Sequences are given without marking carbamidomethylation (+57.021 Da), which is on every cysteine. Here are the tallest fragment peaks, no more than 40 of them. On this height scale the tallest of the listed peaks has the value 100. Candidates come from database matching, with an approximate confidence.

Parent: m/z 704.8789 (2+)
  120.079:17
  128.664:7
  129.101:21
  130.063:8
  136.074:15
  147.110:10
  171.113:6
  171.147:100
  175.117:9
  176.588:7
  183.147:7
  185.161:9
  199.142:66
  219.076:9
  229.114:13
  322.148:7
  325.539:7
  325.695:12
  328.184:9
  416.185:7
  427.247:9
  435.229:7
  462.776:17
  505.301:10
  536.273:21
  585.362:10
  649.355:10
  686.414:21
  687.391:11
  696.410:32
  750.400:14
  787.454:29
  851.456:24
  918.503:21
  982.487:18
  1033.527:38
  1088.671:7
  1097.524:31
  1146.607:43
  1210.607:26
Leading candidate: VVLDMTTLTIM(+15.99)R
Conf.: confident
Modifications: oxidation on M11; Formula: C60H109N15O19S2; Mass error: -2.3 ppm; Matched intensity: 69%; Order not shown by the fragments: none
Peak identities: a2 (171.15) | b2 (199.14) | y10-CH4SO (1146.61) | y9-CH4SO (1033.53) | y9 (1097.52) | y7-CH4SO (787.45) | y10 (1210.61) | y7 (851.46) | y6-CH4SO (686.41) | y4 (536.27) | y8-CH4SO (918.50) | y8 (982.49) | y6 (750.40) | y5-CH4SO (585.36) | y5 (649.36) | internal VLD (328.18) | b4 (427.25) | y1 (175.12) | y3 (435.23) | y2 (322.15)

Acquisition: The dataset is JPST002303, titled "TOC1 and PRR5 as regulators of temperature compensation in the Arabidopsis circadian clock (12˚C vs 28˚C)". Material from Arabidopsis thaliana was analysed. Protein digestion was performed with trypsin. How were the spectra acquired? On Orbitrap Exploris 480, using HCD.